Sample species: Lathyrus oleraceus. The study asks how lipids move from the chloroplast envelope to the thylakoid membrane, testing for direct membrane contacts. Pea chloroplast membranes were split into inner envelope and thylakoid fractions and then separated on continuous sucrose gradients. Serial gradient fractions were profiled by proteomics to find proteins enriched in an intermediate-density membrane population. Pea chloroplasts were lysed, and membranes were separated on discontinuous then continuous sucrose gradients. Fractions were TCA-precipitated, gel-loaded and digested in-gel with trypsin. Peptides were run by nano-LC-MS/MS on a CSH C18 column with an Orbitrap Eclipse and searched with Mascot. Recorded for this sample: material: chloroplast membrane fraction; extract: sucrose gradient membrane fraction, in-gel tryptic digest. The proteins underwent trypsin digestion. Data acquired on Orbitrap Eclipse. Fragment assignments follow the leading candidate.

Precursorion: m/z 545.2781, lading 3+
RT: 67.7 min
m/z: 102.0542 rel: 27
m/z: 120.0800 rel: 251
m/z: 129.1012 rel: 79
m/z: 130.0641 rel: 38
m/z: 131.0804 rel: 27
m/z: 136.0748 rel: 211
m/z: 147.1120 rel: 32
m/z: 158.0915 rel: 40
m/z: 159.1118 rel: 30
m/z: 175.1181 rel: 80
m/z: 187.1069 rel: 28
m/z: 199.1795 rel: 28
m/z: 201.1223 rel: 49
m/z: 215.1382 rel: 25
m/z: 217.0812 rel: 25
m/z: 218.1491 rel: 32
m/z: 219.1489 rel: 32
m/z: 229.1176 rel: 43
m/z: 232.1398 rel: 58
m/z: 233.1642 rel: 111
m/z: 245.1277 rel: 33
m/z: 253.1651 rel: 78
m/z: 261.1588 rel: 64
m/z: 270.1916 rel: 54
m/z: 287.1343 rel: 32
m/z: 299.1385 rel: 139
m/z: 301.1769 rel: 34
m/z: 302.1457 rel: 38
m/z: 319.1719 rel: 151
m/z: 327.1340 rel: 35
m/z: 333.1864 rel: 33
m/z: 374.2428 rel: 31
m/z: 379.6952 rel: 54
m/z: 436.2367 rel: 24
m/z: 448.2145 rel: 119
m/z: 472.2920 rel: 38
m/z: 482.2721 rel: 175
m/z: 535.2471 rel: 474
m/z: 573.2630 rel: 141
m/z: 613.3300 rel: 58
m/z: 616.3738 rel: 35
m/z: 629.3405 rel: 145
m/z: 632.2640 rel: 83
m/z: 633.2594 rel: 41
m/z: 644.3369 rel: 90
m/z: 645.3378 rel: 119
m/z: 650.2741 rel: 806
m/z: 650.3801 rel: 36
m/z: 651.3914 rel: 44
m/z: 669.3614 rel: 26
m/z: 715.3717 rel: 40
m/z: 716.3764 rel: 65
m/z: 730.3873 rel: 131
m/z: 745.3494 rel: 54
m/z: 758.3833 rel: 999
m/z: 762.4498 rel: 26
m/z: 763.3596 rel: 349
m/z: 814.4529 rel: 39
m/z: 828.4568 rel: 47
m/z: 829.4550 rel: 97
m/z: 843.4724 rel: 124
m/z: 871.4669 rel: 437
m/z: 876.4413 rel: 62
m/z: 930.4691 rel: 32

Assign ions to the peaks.
y1	175.1181
y2	232.1398
y3	319.1719
y4	448.2145
y5	535.2471
y6	650.2741
y7	763.3596
y8	876.4413
b2	270.1916
b4	482.2721
b5	629.3405
b6	758.3833
b6++	379.6952
b7	871.4669
b7++	436.2367
y1-NH3	158.0915
y3-NH3	302.1457
y6-H2O	632.2640
y7-H2O	745.3494
b2-NH3	253.1651
a6	730.3873
a7	843.4724
internal-LD-CO	201.1223
internal-SE	217.0812
internal-LD	229.1176
Imm-E	102.0542
Imm-F	120.0800

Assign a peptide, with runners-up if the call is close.
LRPDFEILDSESGR, confident, 99%

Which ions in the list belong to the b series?
b2, b4, b5, b6 and b7.

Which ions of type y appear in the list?
y1, y2, y3, y4, y5, y6, y7 and y8.

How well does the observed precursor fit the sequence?
Compared with the calculated m/z (545.2775), the error amounts to +1.1 ppm.